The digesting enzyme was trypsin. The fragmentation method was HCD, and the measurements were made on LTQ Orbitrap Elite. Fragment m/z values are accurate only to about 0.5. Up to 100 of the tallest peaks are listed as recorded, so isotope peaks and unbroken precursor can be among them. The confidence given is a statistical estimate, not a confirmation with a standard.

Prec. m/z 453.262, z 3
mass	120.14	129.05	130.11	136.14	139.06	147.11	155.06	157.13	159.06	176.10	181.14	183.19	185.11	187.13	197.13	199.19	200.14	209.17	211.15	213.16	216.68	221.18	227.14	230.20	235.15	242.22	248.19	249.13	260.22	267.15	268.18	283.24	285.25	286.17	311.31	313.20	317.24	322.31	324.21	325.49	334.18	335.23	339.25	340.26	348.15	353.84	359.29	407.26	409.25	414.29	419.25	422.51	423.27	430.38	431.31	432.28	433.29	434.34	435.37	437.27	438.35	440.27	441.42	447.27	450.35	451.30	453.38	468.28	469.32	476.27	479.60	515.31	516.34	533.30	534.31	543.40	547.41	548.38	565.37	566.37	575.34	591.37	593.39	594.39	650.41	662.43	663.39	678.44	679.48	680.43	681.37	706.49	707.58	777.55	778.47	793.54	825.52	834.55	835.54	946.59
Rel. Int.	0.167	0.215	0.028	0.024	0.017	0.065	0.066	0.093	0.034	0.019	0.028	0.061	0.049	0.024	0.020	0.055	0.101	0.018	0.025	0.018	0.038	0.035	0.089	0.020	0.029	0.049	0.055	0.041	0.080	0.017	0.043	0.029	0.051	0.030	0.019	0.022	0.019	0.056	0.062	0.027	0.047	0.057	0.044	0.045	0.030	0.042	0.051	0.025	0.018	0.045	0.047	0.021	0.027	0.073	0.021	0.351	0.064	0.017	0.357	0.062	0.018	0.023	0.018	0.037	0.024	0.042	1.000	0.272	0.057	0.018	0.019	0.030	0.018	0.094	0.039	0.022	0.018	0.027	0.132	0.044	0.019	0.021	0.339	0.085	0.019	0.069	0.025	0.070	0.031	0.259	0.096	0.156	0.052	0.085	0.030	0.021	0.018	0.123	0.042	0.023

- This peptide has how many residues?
  A total of 12 residues.

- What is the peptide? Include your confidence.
  KLPEPIFTPSTK (confident)

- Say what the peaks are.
  147.11 y1, 248.19 y2, 335.23 y3, 432.28 y4, 216.68 y4^2, 533.30 y5, 267.15 y5^2, 680.43 y6, 793.54 y7, 242.22 b2, 339.25 b3, 468.28 b4, 565.37 b5, 283.24 b5^2, 678.44 b6, 825.52 b7, 129.05 y1-H2O, 230.20 y2-H2O, 317.24 y3-H2O, 414.29 y4-H2O, 515.31 y5-H2O, 450.35 b4-H2O, 548.38 b5-NH3, 311.31 a3, 440.27 a4, 120.14 F immonium, 433.29 y4 13C, 469.32 b4 13C, 534.31 y5 13C, 566.37 b5 13C, 679.48 b6 13C, 681.37 y6 13C

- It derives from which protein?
  Phosphoribosylaminoimidazole-succinocarboxamide synthase (purC, B8I5V3, Ruminiclostridium cellulolyticum), residues 144 to 155.

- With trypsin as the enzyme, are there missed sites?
  The number of missed sites is 1: after K1.

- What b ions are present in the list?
  b2, b3, b4, b5, b6 and b7.